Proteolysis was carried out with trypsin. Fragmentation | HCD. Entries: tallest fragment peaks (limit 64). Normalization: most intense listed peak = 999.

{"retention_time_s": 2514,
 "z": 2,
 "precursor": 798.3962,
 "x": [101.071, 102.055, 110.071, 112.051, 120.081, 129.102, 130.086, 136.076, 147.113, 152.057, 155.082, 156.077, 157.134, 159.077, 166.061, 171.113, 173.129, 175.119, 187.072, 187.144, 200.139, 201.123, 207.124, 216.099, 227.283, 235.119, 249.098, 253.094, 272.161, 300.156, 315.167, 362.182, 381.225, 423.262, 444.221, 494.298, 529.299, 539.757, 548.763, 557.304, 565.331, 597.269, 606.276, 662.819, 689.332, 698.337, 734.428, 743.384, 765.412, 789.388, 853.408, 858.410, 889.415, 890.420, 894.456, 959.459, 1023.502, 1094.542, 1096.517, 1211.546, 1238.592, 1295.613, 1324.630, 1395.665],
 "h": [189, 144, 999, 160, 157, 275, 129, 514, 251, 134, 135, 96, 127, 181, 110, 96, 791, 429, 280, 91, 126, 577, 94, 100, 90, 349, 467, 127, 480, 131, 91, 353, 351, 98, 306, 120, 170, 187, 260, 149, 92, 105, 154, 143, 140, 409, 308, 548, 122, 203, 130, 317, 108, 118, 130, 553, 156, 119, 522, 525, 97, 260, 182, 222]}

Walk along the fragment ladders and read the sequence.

With a charge of 2+, the precursor at m/z 798.3962 amounts to 1594.778 Da as a neutral molecule.

For the y series, read from the C-terminus and start from water plus a proton (19.018):
y1 175.119: +156.101 = R
y 444.221: +269.102 = a gap, not read here
y 557.304: +113.083 = L/I
y 743.384: +186.080 = W
y 858.410: +115.026 = D
y 959.459: +101.049 = T
y 1096.517: +137.058 = H
y 1211.546: +115.029 = D
y 1324.630: +113.084 = L/I
y 1395.665: +71.035 = A
From: last y ion; to: whole peptide (MH+); difference: 200.12 = a gap consistent with L/I + S, or T + V

In the b series, reading runs from the N-terminus and begins at a proton (1.007):
b2 201.123: +200.116 = a gap consistent with L/I + S, or T + V
b3 272.161: +71.038 = A
b 853.408: +581.247 = a gap, not read here

Result: [200.116]ALDHTDWL[269.102]R, incomplete where a mass is shown. Mass does not tell L from I, so L stands for either.

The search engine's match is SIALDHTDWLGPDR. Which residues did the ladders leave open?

SI accounts for the 200.116 gap (calc. 200.116).
GPD accounts for the 269.102 gap (calc. 269.101).
Calculated mass 1594.774 Da; observed 1594.778 Da.

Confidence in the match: very high, 99%
Annotation: 175.119 -> y1, 444.221 -> y4, 557.304 -> y5, 743.384 -> y6, 858.410 -> y7, 959.459 -> y8, 1096.517 -> y9, 548.763 -> y9^2+, 1211.546 -> y10, 606.276 -> y10^2+, 1324.630 -> y11, 662.819 -> y11^2+, 1395.665 -> y12, 698.337 -> y12^2+, 201.123 -> b2, 272.161 -> b3, 853.408 -> b8, 539.757 -> y9-H2O^2+, 597.269 -> y10-H2O^2+, 689.332 -> y12-H2O^2+, 173.129 -> a2, 789.388 -> parent-H2O^2+, 155.082 -> int(GP), 171.113 -> int(LG), 253.094 -> int(DH), 300.156 -> int(ALD), 110.071 -> immonium H